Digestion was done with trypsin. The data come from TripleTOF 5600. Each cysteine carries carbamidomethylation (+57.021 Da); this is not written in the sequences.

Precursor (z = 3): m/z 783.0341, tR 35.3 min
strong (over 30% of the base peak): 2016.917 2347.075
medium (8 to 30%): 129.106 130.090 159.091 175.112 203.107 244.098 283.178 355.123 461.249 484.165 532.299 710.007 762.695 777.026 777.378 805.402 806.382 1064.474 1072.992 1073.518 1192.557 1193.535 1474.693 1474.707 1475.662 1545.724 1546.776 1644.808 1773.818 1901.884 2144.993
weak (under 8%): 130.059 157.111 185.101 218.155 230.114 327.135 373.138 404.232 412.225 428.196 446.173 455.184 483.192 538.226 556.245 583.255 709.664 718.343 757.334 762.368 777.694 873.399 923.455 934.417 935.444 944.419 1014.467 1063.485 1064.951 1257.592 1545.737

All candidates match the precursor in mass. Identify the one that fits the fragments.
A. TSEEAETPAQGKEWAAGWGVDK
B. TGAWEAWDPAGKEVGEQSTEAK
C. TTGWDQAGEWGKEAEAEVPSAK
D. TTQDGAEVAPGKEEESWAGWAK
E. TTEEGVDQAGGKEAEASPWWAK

The peptide is TTQDGAEVAPGKEEESWAGWAK (D).

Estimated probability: 99%
Fragment assignments: 159.091: immonium W | 283.178: internal PGK | 373.138: internal DGAE | 404.232: y3 | 461.249: y4 | 556.245: b6-H2O | 777.026: parent-H2O+++ | 805.402: y7 | 873.399: b9 | 1063.485: y9 | 1064.474: y20-NH3++ | 1072.992: y20++ | 1474.693: y13 | 1545.737: y14 | 1644.808: y15 | 1773.818: y16 | 1901.884: y18 | 2016.917: y19 | 2144.993: y20 | 2347.075: parent